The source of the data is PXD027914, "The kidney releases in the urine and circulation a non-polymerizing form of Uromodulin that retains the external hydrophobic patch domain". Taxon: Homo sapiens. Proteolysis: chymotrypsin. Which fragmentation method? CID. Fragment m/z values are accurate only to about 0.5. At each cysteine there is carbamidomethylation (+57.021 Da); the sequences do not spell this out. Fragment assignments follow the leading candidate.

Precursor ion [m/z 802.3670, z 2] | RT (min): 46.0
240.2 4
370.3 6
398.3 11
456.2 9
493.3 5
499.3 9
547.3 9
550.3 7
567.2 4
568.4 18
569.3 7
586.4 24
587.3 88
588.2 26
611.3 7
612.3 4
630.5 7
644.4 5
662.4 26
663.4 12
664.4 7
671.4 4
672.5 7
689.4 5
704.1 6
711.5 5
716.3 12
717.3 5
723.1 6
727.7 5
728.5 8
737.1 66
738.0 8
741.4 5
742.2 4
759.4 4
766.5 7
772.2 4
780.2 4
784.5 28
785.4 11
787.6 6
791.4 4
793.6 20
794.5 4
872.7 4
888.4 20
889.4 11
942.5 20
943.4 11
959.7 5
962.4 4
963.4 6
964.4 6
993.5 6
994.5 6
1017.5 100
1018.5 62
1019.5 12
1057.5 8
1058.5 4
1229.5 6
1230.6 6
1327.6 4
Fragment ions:
m/z 587.3: y6
m/z 716.3: y7
m/z 942.5: y9
m/z 1057.5: y10
m/z 1327.6: y12
m/z 547.3: b4
m/z 662.4: b5
m/z 759.4: b6
m/z 888.4: b7
m/z 1017.5: b8
m/z 1229.5: b10
m/z 737.1: b13++
m/z 644.4: b5-H2O
m/z 741.4: b6-H2O
m/z 793.6: parent-H2O++
m/z 588.2: y6 iso1
m/z 663.4: b5 iso1
m/z 717.3: y7 iso1
m/z 889.4: b7 iso1
m/z 943.4: y9 iso1
m/z 1018.5: b8 iso1
m/z 1058.5: y10 iso1
Assignment: YLNRDPEEPDGGEL
Reliability: firm
Competing matches: -
Modified residues: none | Elemental formula: C68H102N18O27 | Calculated monoisotopic mass: 1602.7162 Da | Precursor mass error: +2.0 ppm | Source protein: Napsin-A (NAPSA, O96009) | Species: Homo sapiens | Order taken from the database: Y1-L2, N3-R4, P9-D10, G11-E13